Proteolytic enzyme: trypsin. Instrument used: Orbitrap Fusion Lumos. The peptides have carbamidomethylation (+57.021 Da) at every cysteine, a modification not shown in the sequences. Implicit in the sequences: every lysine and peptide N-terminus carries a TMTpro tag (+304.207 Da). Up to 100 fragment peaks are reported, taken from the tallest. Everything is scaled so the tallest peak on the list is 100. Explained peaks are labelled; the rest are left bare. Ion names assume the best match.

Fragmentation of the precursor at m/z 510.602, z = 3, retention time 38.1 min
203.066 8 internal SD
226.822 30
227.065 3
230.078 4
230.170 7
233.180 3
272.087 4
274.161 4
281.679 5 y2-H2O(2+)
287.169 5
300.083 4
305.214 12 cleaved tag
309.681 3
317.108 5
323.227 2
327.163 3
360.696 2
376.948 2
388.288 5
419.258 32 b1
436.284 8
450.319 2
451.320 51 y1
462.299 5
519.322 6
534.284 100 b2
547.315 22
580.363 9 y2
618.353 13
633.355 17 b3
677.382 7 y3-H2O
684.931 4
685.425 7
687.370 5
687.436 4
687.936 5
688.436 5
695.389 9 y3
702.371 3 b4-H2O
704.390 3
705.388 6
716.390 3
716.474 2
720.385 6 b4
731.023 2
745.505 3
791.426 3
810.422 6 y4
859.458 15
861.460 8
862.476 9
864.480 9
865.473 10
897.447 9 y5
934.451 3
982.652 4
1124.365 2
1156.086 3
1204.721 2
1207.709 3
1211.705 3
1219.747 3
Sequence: NDVSDS[Formyl]EK
Est. probability: 0.90
Modifications: formylation on S6; Elemental formula: C51[13C]14H106N12[15N]4O25; Theoretical neutral mass: 1528.7866 Da; Bonds covered: 7 of 7; Order taken from the database: none